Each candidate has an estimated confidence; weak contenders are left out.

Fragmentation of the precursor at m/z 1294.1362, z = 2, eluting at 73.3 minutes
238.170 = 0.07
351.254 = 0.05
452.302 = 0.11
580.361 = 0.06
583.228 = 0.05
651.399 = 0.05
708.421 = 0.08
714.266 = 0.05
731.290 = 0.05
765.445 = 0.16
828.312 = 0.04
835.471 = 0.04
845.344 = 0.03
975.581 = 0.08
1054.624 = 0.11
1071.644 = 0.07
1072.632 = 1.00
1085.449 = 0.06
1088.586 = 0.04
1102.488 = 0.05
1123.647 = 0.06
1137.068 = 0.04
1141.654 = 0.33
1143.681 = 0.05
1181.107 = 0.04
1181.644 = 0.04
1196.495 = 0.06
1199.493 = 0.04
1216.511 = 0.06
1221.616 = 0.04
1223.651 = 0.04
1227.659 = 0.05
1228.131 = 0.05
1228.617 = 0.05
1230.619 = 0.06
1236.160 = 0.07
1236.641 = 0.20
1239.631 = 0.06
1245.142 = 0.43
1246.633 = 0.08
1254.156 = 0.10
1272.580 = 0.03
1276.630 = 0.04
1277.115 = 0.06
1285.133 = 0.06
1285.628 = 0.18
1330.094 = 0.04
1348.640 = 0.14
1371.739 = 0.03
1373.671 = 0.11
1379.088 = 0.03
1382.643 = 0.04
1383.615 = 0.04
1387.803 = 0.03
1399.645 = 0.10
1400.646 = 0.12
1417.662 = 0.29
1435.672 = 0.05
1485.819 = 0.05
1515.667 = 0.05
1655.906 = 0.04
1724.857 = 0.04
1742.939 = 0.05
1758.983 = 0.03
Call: GAWGNNMNSGLNK(+4.03)S(+79.97)PPLGGAQTISK(+4.03) [99%]
PTMs: a SILAC label on K13, phosphorylation on S14 and a SILAC label on K25; Theoretical neutral mass: 2586.2502 Da; Bond coverage: 16 of 24; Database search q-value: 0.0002; Protein: Friend leukemia integration 1 transcription factor (FLI1, Q01543); Residues: 228-252; Protein's organism: Homo sapiens; Order not fixed by the main ion series: G1-W3, G4-M7, G10-L11, P16-L17, S24-K25
Matched peaks: {"y11": 1072.632, "prec-H3PO4++": 1245.142, "y12-H3PO4": 1141.654, "b14-H3PO4": 1417.662, "prec-NH3++": 1285.628, "y8": 765.445, "b13": 1348.640, "y11-H2O": 1054.624, "y4": 452.302, "y7": 708.421, "y10": 975.581, "y2": 238.170, "y12": 1239.631, "prec-H2O++": 1285.133, "y5": 580.361, "b12": 1216.511, "b11-NH3": 1085.449, "b6-NH3": 583.228, "b7-NH3": 714.266, "y6": 651.399, "b11": 1102.488, "y17": 1742.939, "b7": 731.290, "y3": 351.254, "y12-H2O": 1221.616, "b12-NH3": 1199.493, "y16": 1655.906, "b17-H3PO4": 1724.857, "y22++": 1137.068, "y23-H3PO4++": 1181.107, "b8-NH3": 828.312, "y18-H3PO4": 1758.983, "b8": 845.344, "y14-H3PO4": 1387.803, "y13": 1371.739}

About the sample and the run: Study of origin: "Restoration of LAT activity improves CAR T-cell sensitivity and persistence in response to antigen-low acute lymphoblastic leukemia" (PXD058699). The sample originates from Homo sapiens. Recorded for this sample: strain: Jurkat (CD22BBz CAR clone) co-incubated with NALM6; material: cells; time: 15 min co-incubation; extract: phosphopeptides (TiO2 and Fe-NTA enrichment); fraction: high pH fraction 6. Proteolysis was carried out with trypsin. Spectra were recorded on Q Exactive HF-X using HCD fragmentation.